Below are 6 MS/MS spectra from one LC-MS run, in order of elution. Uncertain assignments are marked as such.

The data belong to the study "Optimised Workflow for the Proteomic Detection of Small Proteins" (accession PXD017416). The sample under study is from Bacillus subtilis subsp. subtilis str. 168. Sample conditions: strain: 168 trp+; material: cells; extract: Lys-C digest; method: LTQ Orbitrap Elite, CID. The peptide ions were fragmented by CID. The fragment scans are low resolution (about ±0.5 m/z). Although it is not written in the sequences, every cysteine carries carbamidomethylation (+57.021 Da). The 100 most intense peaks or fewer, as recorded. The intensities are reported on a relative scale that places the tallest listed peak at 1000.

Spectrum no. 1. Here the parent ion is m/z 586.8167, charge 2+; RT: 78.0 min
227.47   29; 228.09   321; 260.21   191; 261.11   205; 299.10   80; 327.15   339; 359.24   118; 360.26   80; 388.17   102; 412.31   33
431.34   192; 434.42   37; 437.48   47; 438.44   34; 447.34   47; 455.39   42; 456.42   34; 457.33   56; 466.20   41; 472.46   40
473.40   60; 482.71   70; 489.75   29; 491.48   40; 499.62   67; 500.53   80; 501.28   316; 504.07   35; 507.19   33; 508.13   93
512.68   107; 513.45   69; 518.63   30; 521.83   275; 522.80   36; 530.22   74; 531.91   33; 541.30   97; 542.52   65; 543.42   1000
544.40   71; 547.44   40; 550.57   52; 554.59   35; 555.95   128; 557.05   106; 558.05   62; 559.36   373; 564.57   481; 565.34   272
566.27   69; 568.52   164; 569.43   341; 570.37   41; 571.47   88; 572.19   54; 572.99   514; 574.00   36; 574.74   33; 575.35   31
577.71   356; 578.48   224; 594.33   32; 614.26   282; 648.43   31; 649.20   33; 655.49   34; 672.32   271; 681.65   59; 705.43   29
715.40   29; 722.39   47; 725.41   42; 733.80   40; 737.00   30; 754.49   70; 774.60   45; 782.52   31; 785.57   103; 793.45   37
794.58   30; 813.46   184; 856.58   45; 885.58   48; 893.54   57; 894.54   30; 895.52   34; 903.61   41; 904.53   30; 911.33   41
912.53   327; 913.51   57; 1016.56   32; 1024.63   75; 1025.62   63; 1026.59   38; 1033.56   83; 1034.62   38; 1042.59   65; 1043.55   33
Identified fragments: y(2) 261.11, y(4) 431.34, y(5) 559.36, y(6) 672.32, y(7) 785.57, y(9) 1042.59, y(9)^2 521.83, b(2) 260.21, b(3) 388.17, b(4) 501.28, b(5) 614.26, b(7) 813.46, b(8) 912.53, b(9) 1026.59, y(9)-H2O 1024.63, b(6)-NH3 725.41, parent-H2O^2 577.71, y(9) iso1 1043.55
Likeliest peptide: [+43.0058]-SEQLIQAVNK
Est. probability: 85%
Cleavages seen: 9 of 9; From protein: General stress protein 20U (dps, P80879)

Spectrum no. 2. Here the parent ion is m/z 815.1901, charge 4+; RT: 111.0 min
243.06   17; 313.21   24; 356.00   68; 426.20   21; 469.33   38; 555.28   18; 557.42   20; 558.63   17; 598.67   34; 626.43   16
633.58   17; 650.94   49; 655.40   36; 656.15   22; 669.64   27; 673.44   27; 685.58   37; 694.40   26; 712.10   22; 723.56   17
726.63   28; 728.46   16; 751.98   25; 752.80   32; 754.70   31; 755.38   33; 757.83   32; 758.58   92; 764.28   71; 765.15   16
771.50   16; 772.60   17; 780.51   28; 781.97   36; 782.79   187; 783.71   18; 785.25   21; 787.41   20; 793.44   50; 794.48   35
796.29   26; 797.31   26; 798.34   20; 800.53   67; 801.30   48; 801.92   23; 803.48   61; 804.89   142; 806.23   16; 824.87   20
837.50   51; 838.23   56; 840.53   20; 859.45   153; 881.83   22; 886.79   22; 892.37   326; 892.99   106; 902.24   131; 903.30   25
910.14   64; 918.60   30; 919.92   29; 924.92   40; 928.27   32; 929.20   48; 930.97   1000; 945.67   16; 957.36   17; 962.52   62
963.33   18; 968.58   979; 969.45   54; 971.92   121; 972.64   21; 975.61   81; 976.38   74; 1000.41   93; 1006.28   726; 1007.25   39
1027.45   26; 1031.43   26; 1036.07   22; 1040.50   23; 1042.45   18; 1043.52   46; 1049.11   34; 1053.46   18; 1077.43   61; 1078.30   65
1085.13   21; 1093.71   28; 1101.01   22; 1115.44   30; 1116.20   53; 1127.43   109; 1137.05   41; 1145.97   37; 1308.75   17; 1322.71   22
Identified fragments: y(16)^2 837.50, y(17)^2 902.24, y(23)^3 859.45, y(24)^3 892.37, y(25)^3 930.97, y(27)^3 1006.28, b(4) 469.33, b(8) 968.58, b(16)^2 918.60, b(21)^3 782.79, y(17)-H2O^2 892.99, b(27)^3 or y(27)-NH3^3 1000.41, b(8) iso1 969.45
Likeliest peptide: [+43.0058]-AQLIDVREPNEFEGGHILGARNIPLSQLK
Est. probability: 80%

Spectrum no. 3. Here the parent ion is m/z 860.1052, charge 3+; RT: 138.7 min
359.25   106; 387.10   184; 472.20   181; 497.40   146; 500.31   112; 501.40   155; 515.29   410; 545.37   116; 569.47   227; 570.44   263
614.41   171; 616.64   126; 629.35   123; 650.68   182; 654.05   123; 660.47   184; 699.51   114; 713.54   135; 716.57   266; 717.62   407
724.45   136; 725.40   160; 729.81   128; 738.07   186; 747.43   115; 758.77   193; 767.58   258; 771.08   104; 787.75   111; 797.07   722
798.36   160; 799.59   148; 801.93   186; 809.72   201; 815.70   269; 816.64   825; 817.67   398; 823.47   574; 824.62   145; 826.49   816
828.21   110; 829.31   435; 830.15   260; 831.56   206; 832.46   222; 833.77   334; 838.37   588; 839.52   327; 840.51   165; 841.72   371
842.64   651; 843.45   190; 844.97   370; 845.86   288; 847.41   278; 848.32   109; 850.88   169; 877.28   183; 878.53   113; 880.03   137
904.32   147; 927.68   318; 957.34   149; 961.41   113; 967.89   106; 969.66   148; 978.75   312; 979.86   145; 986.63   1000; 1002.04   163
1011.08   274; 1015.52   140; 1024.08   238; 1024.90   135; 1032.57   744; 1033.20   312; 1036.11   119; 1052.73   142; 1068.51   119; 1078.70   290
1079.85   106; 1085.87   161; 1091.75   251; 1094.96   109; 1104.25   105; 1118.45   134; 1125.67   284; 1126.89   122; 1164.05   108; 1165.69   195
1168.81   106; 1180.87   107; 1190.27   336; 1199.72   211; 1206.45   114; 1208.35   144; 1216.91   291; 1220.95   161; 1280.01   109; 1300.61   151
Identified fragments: y(4) 545.37, y(5) 660.47, y(6) 823.47, y(7) 986.63, y(9) 1199.72, y(10) 1300.61, y(14)^2 877.28, y(15)^2 927.68, y(17)^2 1032.57, y(19)^2 1125.67, y(20)^2 1190.27, b(5) 515.29, b(7) 725.40, b(8) 826.49, b(11) 1165.69, b(14)^2 747.43, b(15)^2 797.07, b(16)^2 878.53, b(21)^2 1216.91, y(6) iso1 824.62
Likeliest peptide: AQEGEPLTPELLTNVYYDLNK[+43.0058]K
Est. probability: 85%
Cleavages seen: 14 of 21; From protein: Oligopeptidase PepF (pepF, O31605)

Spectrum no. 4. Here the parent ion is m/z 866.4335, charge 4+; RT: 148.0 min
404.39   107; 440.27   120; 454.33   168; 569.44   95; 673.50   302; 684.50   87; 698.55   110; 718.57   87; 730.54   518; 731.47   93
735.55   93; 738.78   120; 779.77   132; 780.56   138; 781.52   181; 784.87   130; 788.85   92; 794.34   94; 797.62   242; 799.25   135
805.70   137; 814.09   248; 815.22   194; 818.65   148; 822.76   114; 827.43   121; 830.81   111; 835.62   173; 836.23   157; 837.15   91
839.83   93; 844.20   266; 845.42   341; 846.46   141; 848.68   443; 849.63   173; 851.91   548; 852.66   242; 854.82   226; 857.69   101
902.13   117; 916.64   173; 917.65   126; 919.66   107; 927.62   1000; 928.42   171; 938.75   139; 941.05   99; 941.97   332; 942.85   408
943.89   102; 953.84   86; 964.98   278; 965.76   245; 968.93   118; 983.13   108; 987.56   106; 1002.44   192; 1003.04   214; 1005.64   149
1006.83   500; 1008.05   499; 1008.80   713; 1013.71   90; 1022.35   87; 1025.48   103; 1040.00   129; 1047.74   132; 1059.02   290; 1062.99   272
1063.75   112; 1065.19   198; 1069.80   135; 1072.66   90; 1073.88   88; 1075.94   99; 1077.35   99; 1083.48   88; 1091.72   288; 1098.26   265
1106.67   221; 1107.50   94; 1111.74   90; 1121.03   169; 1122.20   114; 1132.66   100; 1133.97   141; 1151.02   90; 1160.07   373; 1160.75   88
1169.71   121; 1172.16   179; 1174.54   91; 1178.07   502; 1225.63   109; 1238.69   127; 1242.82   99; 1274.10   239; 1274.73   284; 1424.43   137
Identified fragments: y(4) 404.39, y(7) 673.50, y(8) 730.54, y(9) 916.64, y(10) 987.56, y(19)^2 1005.64, y(21)^2 1069.80, y(22)^2 1098.26, y(23)^2 1133.97, y(28)^3 927.62, b(6) 684.50, b(7) 797.62, b(19)^2 938.75, b(21)^2 1059.02, b(24)^2 1238.69, b(25)^2 1274.10, b(28)^2 1424.43, b(4)-H2O 440.27, y(8) iso1 731.47, y(9) iso1 917.65
Likeliest peptide: DENVLLIGEDVAGGAAVDHLKDDEAWGGVLGVTK
Est. probability: 45%
Close rivals: DENVLLIGEDVAGGAAVDHLQDDEAWGGVLGVTK - 45%
Different peptides fit this precursor.

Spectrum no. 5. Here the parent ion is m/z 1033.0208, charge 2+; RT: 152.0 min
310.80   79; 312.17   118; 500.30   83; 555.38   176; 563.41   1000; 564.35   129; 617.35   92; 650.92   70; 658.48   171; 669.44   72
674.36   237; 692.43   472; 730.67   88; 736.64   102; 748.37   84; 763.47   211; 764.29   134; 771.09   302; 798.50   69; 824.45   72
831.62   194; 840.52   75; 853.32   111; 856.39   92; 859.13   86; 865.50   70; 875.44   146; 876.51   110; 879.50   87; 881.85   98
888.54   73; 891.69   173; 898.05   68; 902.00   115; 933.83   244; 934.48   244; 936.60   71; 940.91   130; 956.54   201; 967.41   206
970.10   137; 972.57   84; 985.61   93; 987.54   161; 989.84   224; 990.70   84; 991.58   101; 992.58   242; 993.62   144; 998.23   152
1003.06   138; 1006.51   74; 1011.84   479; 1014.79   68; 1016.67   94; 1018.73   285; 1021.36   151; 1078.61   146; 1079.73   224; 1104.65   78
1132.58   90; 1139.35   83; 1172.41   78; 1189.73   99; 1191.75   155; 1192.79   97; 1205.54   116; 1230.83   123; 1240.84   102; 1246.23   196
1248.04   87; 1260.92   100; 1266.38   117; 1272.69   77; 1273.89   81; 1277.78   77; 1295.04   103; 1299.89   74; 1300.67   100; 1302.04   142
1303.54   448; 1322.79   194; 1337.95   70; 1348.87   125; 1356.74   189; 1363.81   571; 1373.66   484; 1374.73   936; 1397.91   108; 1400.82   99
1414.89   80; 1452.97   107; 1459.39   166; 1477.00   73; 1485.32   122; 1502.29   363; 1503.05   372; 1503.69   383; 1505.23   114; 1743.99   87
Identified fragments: none
Likeliest peptide: no reliable match

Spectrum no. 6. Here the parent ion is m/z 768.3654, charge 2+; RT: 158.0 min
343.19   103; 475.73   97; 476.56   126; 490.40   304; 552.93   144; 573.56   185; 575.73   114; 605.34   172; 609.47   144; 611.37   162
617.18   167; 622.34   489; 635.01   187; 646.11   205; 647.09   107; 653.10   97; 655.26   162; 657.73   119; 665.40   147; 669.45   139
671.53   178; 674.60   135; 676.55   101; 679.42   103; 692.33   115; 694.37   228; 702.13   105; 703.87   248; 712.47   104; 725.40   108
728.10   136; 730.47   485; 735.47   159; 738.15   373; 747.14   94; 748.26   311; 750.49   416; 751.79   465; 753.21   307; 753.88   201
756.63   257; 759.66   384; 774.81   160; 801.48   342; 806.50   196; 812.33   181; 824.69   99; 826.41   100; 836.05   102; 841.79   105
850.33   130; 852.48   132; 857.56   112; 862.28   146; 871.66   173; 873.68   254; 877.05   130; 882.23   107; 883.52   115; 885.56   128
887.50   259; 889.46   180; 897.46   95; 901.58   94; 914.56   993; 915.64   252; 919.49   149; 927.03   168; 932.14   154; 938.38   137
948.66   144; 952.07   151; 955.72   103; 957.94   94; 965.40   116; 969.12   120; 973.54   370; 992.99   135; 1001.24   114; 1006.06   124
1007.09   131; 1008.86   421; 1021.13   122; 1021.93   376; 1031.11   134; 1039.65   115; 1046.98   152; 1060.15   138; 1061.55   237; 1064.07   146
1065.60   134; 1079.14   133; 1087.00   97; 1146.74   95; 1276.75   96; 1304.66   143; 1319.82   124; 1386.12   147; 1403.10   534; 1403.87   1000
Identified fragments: y(5) 622.34, y(6) 735.47, y(7) 806.50, y(8) 919.49, y(11) 1276.75, b(6) 730.47, b(7) 801.48, b(8) 914.56, b(9) 1061.55, b(11) 1304.66, b(12) 1403.87, y(5)-NH3 605.34, y(8)-H2O 901.58, parent-H2O^2 759.66, b(8) iso1 915.64
Likeliest peptide: [+43.0058]-SEEDLIAIFNEVN
Est. probability: 90%
Cleavages seen: 8 of 12; From protein: Mannitol-specific phosphotransferase enzyme IIA component (mtlF, C0H3V2)